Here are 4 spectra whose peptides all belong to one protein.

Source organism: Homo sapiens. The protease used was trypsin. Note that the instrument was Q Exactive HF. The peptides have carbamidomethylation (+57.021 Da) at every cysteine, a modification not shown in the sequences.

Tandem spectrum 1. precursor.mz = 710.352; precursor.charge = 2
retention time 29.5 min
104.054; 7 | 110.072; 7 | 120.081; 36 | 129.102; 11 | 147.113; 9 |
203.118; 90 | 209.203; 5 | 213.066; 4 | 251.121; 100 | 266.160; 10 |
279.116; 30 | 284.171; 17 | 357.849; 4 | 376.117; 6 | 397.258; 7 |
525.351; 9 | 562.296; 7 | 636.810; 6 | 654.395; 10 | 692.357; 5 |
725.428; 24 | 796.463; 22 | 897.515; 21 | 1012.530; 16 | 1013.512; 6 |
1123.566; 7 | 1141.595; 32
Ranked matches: {"FMEDTAAEKLHK": 0.99}
Fragment annotation:
104.054; 7 "immonium M" | 110.072; 7 "immonium H" | 120.081; 36 "immonium F" | 129.102; 11 "y(1)-H2O" | 147.113; 9 "y(1)" |
203.118; 90 "unassigned" | 209.203; 5 "unassigned" | 213.066; 4 "unassigned" | 251.121; 100 "a(2)" | 266.160; 10 "y(2)-H2O" |
279.116; 30 "b(2)" | 284.171; 17 "y(2)" | 357.849; 4 "unassigned" | 376.117; 6 "int. MED" | 397.258; 7 "y(3)" |
525.351; 9 "y(4)" | 562.296; 7 "y(10)-H2O(2+)" | 636.810; 6 "y(11)(2+)" | 654.395; 10 "y(5)" | 692.357; 5 "unassigned" |
725.428; 24 "y(6)" | 796.463; 22 "y(7)" | 897.515; 21 "y(8)" | 1012.530; 16 "y(9)" | 1013.512; 6 "unassigned" |
1123.566; 7 "y(10)-H2O" | 1141.595; 32 "y(10)"

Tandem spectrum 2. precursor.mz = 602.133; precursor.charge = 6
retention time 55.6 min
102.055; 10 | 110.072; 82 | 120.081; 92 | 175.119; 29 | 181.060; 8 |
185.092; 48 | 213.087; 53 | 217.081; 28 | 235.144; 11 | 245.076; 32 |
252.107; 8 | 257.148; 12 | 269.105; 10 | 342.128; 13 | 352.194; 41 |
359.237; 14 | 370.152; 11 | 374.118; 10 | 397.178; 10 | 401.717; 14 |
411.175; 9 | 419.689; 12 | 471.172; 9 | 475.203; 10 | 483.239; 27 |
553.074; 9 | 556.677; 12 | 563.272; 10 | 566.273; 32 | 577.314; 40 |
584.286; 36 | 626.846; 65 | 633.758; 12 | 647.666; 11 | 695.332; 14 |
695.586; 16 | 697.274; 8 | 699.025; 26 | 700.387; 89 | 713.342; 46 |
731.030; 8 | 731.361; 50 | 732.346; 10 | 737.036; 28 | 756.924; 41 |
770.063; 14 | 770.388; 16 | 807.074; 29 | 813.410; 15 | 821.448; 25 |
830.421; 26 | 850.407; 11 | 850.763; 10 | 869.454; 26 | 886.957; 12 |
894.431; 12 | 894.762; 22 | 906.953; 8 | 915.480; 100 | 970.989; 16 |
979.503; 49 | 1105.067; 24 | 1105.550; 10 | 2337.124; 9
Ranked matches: {"TIHMTFVPDEEVGGHQGMELFVQRPEFHALR": 0.99}
Fragment annotation:
102.055; 10 "immonium E" | 110.072; 82 "immonium H" | 120.081; 92 "immonium F" | 175.119; 29 "y(1)" | 181.060; 8 "unassigned" |
185.092; 48 "int. PD-CO" | 213.087; 53 "int. PD" | 217.081; 28 "int. DE-CO" | 235.144; 11 "unassigned" | 245.076; 32 "int. DE" |
252.107; 8 "int. GGH" | 257.148; 12 "unassigned" | 269.105; 10 "int. HM" | 342.128; 13 "int. PDE" | 352.194; 41 "b(3)" |
359.237; 14 "y(3)" | 370.152; 11 "int. HMT" | 374.118; 10 "int. DEE" | 397.178; 10 "unassigned" | 401.717; 14 "unassigned" |
411.175; 9 "unassigned" | 419.689; 12 "unassigned" | 471.172; 9 "int. PDEE" | 475.203; 10 "unassigned" | 483.239; 27 "b(4)" |
553.074; 9 "unassigned" | 556.677; 12 "unassigned" | 563.272; 10 "unassigned" | 566.273; 32 "b(5)-H2O" | 577.314; 40 "y(9)(2+)" |
584.286; 36 "b(5)" | 626.846; 65 "y(10)(2+)" | 633.758; 12 "unassigned" | 647.666; 11 "unassigned" | 695.332; 14 "unassigned" |
695.586; 16 "unassigned" | 697.274; 8 "unassigned" | 699.025; 26 "y(17)(3+)" | 700.387; 89 "y(11)(2+)" | 713.342; 46 "b(6)-H2O" |
731.030; 8 "unassigned" | 731.361; 50 "b(6)" | 732.346; 10 "unassigned" | 737.036; 28 "y(19)(3+)" | 756.924; 41 "y(12)(2+)" |
770.063; 14 "y(20)(3+)" | 770.388; 16 "unassigned" | 807.074; 29 "unassigned" | 813.410; 15 "unassigned" | 821.448; 25 "y(13)(2+)" |
830.421; 26 "b(7)" | 850.407; 11 "unassigned" | 850.763; 10 "unassigned" | 869.454; 26 "y(7)" | 886.957; 12 "y(14)(2+)" |
894.431; 12 "y(23)(3+)" | 894.762; 22 "y(23)(3+)+i" | 906.953; 8 "y(15)-NH3(2+)" | 915.480; 100 "y(15)(2+)" | 970.989; 16 "y(16)-NH3(2+)" |
979.503; 49 "y(16)(2+)" | 1105.067; 24 "y(19)(2+)" | 1105.550; 10 "unassigned" | 2337.124; 9 "unassigned"

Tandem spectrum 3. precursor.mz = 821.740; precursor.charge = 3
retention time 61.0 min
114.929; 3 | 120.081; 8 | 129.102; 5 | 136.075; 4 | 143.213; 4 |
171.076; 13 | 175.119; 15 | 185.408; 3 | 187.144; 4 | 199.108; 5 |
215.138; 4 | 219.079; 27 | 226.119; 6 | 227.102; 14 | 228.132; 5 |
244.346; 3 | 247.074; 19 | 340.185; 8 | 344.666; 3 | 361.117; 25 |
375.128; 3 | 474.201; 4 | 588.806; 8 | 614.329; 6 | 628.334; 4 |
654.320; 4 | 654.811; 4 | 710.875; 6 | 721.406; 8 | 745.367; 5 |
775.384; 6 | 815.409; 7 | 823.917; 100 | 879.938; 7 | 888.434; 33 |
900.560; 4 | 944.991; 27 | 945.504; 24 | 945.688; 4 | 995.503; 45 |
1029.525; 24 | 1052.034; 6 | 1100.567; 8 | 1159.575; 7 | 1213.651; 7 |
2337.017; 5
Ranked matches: {"DMNLTLEPEIMPAATDNRYIR": 0.99}
Fragment annotation:
114.929; 3 "unassigned" | 120.081; 8 "unassigned" | 129.102; 5 "unassigned" | 136.075; 4 "immonium Y" | 143.213; 4 "unassigned" |
171.076; 13 "unassigned" | 175.119; 15 "y(1)" | 185.408; 3 "unassigned" | 187.144; 4 "int. LT-CO" | 199.108; 5 "int. EP-CO" |
215.138; 4 "int. LT" | 219.079; 27 "a(2)" | 226.119; 6 "unassigned" | 227.102; 14 "int. EP" | 228.132; 5 "int. NL" |
244.346; 3 "unassigned" | 247.074; 19 "b(2)" | 340.185; 8 "int. LEP" | 344.666; 3 "unassigned" | 361.117; 25 "b(3)" |
375.128; 3 "unassigned" | 474.201; 4 "b(4)" | 588.806; 8 "y(10)(2+)" | 614.329; 6 "unassigned" | 628.334; 4 "unassigned" |
654.320; 4 "y(11)(2+)" | 654.811; 4 "unassigned" | 710.875; 6 "y(12)(2+)" | 721.406; 8 "y(5)" | 745.367; 5 "unassigned" |
775.384; 6 "y(13)(2+)" | 815.409; 7 "y(14)-NH3(2+)" | 823.917; 100 "y(14)(2+)" | 879.938; 7 "y(15)-NH3(2+)" | 888.434; 33 "y(15)(2+)" |
900.560; 4 "unassigned" | 944.991; 27 "y(16)(2+)" | 945.504; 24 "unassigned" | 945.688; 4 "unassigned" | 995.503; 45 "y(17)(2+)" |
1029.525; 24 "unassigned" | 1052.034; 6 "y(18)(2+)" | 1100.567; 8 "y(19)-NH3(2+)" | 1159.575; 7 "y(10)-NH3" | 1213.651; 7 "unassigned" |
2337.017; 5 "unassigned"

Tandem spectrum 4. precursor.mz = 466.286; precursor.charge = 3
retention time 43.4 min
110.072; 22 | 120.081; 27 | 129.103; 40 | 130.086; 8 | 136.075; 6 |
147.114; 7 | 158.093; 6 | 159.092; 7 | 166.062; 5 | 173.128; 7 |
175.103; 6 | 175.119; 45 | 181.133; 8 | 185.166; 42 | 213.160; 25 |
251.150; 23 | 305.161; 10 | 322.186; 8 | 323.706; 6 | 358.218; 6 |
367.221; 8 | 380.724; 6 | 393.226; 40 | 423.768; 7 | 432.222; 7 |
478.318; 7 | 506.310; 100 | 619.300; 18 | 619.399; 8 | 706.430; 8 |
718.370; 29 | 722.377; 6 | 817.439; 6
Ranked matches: {"LHKVVNSILAFR": 0.99}
Fragment annotation:
110.072; 22 "immonium H" | 120.081; 27 "immonium F" | 129.103; 40 "unassigned" | 130.086; 8 "unassigned" | 136.075; 6 "unassigned" |
147.114; 7 "unassigned" | 158.093; 6 "y(1)-NH3" | 159.092; 7 "unassigned" | 166.062; 5 "unassigned" | 173.128; 7 "unassigned" |
175.103; 6 "unassigned" | 175.119; 45 "y(1)" | 181.133; 8 "unassigned" | 185.166; 42 "unassigned" | 213.160; 25 "unassigned" |
251.150; 23 "b(2)" | 305.161; 10 "y(2)-NH3" | 322.186; 8 "y(2)" | 323.706; 6 "unassigned" | 358.218; 6 "unassigned" |
367.221; 8 "unassigned" | 380.724; 6 "b(7)-H2O(2+)" | 393.226; 40 "y(3)" | 423.768; 7 "unassigned" | 432.222; 7 "unassigned" |
478.318; 7 "b(4)" | 506.310; 100 "y(4)" | 619.300; 18 "unassigned" | 619.399; 8 "y(5)" | 706.430; 8 "y(6)" |
718.370; 29 "unassigned" | 722.377; 6 "unassigned" | 817.439; 6 "unassigned"

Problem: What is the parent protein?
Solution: Aminoacylase-1 (ACY1, Q03154).

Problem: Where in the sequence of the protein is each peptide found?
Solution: TIHMTFVPDEEVGGHQGMELFVQRPEFHALR (138-168), FMEDTAAEKLHK (210-221), LHKVVNSILAFR (219-230), DMNLTLEPEIMPAATDNRYIR (333-353).

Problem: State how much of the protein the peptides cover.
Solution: The peptides include 73 of the 408 residues of the protein (18%).